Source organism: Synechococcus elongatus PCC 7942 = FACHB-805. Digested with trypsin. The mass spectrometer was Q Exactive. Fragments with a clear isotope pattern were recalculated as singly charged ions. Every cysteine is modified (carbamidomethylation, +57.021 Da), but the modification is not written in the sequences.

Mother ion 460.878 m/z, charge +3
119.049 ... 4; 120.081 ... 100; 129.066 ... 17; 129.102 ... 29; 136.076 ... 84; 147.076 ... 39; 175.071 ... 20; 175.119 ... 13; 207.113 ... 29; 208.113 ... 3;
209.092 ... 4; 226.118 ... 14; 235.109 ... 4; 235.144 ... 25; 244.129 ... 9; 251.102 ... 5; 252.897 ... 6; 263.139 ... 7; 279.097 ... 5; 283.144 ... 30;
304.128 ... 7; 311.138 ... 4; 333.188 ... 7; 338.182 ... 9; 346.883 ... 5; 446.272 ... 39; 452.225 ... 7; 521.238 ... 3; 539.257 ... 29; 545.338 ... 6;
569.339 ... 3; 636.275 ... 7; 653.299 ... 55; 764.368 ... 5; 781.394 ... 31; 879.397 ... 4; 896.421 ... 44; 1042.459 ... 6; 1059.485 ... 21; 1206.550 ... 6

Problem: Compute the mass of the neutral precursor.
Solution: That works out to 1379.612 Da: (m/z − 1.00728) × 3.

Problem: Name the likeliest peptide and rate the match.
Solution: SSFYDKNSNYR (confidence 99%)

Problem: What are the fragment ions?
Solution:
120.08: F immonium
136.08: Y immonium
147.08: a2
175.07: b2
175.12: y1
207.11: internal-SF-28
235.11: internal-SF
244.13: internal-DK
251.10: internal-YD-28
279.10: internal-YD
283.14: internal-FY-28
304.13: b3-18
311.14: internal-FY
338.18: y2
452.23: y3
521.24: internal-YDKN
539.26: y4
636.28: y5-17
653.30: y5
764.37: y6-17
781.39: y6
879.40: y7-17
896.42: y7
1042.46: y8-17
1059.49: y8
1206.55: y9